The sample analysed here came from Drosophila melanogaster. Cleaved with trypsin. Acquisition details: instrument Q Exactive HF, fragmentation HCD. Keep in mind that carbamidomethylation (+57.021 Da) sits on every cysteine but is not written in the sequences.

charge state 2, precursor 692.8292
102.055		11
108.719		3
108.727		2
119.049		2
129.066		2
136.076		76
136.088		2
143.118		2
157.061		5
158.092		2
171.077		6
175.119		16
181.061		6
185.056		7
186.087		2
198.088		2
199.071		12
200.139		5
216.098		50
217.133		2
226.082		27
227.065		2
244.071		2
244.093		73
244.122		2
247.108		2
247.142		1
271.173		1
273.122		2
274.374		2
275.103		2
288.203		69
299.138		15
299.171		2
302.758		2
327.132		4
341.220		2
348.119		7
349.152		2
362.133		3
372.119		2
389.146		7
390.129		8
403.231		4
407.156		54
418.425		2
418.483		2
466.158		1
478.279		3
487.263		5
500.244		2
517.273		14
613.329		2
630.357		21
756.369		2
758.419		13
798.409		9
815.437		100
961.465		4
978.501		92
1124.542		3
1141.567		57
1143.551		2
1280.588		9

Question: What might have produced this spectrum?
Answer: NEYYGQLNDLR
Assignment confidence: 0.99

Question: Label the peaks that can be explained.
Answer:
m/z 175.119: y1
m/z 288.203: y2
m/z 403.231: y3
m/z 517.273: y4
m/z 630.357: y5
m/z 758.419: y6
m/z 815.437: y7
m/z 978.501: y8
m/z 1141.567: y9
m/z 244.093: b2
m/z 407.156: b3
m/z 158.092: y1-NH3
m/z 271.173: y2-NH3
m/z 500.244: y4-NH3
m/z 613.329: y5-NH3
m/z 798.409: y7-NH3
m/z 961.465: y8-NH3
m/z 1124.542: y9-NH3
m/z 226.082: b2-H2O
m/z 227.065: b2-NH3
m/z 389.146: b3-H2O
m/z 390.129: b3-NH3
m/z 216.098: a2
m/z 186.087: internal GQ
m/z 299.138: internal YY-CO
m/z 299.171: internal GQL
m/z 327.132: internal YY
m/z 349.152: internal YGQ
m/z 102.055: imm E
m/z 136.076: imm Y

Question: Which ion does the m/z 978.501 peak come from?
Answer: m/z 978.501 is identified as y8, representing the last 8 residues (YGQLNDLR), charge 1+.

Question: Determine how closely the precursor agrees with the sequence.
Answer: The error is +1.4 ppm, given a calculated m/z of 692.8282.

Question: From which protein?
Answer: Isoform BABDB of Myosin heavy chain, muscle (Mhc, P05661-3), residues 1221 to 1231 (shared; other genes: 1).